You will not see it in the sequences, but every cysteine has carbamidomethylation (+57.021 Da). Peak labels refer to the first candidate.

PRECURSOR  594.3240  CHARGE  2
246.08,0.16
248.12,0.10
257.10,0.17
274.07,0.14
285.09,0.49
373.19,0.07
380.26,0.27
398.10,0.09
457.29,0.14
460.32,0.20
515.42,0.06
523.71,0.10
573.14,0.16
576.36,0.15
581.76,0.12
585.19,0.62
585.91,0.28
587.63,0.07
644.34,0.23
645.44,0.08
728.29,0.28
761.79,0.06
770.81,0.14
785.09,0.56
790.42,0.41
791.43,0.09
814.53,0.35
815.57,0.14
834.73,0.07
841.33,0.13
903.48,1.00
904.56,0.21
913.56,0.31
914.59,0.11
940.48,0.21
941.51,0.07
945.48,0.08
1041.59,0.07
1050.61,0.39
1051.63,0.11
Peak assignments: 248.12: y2+; 460.32: y4+; 790.42: y7+; 903.48: y8+; 1050.61: y9+; 285.09: b2+; 398.10: b3+; 728.29: b6+; 841.33: b7+; 940.48: b8+; 1041.59: b9+; 380.26: b3-H2O+; 257.10: a2+; 457.29: a4+; 585.19: prec-H2O++; 791.43: y7+ isotope; 904.56: y8+ isotope; 941.51: b8+ isotope; 1051.63: y9+ isotope
Suggested sequence: HFISQDIVTK 99%
Mods: none
Elemental formula: C54H86N14O16
Calculated monoisotopic mass: 1186.6346 Da
Precursor mass error: -1.0 ppm
Share of listed intensity explained: 60%
Cleavages seen: 7 of 9
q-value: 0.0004
Measured neutral mass: 1186.633 Da
Order taken from the database: S4-D6

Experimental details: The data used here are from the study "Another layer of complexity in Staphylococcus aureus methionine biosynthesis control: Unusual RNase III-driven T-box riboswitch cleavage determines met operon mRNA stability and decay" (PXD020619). Organism: Staphylococcus aureus subsp. aureus str. Newman. Experimental condition: strain: Newman; material: cells; medium: chemically defined medium without methionine; treatment: methionine addition after methionine deprivation; dose: 10 mM methionine; time: 240 min after methionine addition; method: Orbitrap Elite, label-free. The digesting enzyme was trypsin. Ions fragmented via CID. The fragment scans are low resolution (about ±0.5 m/z).